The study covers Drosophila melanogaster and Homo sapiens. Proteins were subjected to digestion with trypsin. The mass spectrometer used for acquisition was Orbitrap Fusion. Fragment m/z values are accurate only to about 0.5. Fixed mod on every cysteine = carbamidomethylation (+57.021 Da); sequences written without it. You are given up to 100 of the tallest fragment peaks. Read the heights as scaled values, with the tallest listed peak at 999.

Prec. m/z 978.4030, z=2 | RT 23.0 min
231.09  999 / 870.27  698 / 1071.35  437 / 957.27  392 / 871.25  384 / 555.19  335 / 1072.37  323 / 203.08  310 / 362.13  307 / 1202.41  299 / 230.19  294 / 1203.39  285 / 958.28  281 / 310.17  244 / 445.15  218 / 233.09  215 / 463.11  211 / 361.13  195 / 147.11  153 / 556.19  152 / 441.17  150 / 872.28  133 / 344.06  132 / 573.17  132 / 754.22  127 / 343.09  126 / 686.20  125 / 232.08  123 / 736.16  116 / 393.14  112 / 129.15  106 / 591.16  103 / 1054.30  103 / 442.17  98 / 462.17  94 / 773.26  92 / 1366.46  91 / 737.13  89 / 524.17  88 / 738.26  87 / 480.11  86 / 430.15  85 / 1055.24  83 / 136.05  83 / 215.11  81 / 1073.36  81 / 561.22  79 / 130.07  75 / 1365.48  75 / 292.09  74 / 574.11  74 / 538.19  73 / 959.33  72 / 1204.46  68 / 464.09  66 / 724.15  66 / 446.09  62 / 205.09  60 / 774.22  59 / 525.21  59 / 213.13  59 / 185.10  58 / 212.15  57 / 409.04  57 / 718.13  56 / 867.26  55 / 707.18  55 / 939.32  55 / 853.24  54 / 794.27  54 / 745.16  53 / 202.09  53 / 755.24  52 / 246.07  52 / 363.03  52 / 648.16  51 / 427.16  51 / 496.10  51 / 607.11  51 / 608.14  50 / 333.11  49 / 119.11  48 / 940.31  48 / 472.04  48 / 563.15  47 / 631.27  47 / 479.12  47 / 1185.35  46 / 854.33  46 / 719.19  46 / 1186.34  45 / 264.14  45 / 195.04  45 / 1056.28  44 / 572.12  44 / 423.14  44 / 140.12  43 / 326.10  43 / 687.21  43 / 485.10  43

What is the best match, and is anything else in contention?
1. TEMTQYMNSPSMNMYK (high)

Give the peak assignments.
- 231.09: b2
- 870.27: y7
- 1071.35: y9
- 957.27: y8
- 871.25: y7 isotope
- 555.19: y4
- 1072.37: y9 isotope
- 203.08: a2
- 362.13: b3
- 1202.41: y10
- 1203.39: y10 isotope
- 958.28: y8 isotope
- 310.17: y2
- 445.15: b4-H2O
- 463.11: b4
- 147.11: y1
- 556.19: y4 isotope
- 441.17: y3
- 344.06: b3-H2O
- 573.17: b5-H2O
- 754.22: b6
- 686.20: y5
- 736.16: b6-H2O
- 591.16: b5
- 1054.30: y9-NH3
- 773.26: y6
- 1055.24: y9-NH3 isotope
- 136.05: Y immonium
- 1365.48: y11
- 292.09: y2-H2O
- 538.19: y4-NH3
- 464.09: b4 isotope
- 774.22: y6 isotope
- 213.13: b2-H2O
- 867.26: b7-H2O
- 939.32: y8-H2O
- 853.24: y7-NH3
- 363.03: b3 isotope
- 563.15: a5
- 479.12: y8 2+
- 1185.35: y10-NH3
- 423.14: y3-H2O
- 687.21: y5 isotope